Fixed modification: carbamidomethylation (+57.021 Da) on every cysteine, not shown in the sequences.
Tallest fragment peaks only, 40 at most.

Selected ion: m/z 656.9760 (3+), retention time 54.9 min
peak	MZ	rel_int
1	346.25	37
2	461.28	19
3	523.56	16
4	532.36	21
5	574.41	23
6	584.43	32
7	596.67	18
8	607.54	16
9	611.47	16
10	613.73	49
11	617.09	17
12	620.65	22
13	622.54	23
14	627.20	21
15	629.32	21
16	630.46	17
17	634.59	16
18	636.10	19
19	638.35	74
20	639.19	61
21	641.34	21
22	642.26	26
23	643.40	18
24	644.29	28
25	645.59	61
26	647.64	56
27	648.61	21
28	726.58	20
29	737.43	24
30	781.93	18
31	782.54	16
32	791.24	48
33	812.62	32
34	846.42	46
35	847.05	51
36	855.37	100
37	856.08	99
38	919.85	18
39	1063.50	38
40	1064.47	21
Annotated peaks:
346.25 y3
461.28 y4
523.56 y10-H2O++
532.36 y10++
574.41 y5
596.67 y11++
613.73 y16+++
617.09 b11++
629.32 b5-H2O
726.58 y13++
737.43 y6
781.93 y14-H2O++
791.24 y14++
812.62 b14++
855.37 y15++
919.85 y16++
1063.50 y10
1064.47 y10 iso1
Call: MKEEEMKPGTAYLDGNR (prob. 0.99)
Mods: none | Chemical formula: C82H133N23O29S2 | Calculated mass: 1967.9081 Da | Bonds covered: 10 of 16

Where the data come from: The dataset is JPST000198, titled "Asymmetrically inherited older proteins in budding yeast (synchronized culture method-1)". Biological source: Saccharomyces cerevisiae. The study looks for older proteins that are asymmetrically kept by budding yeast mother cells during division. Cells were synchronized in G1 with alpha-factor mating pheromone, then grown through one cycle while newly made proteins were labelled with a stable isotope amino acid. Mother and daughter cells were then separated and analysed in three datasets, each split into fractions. Experimental condition: material: mother cells; treatment: alpha-factor synchronization; time: one cell cycle after G1 release; fraction: fraction 5. The peptides come from proteins digested with trypsin. Data acquired on LTQ Orbitrap. The fragment scans are low resolution (about ±0.5 m/z).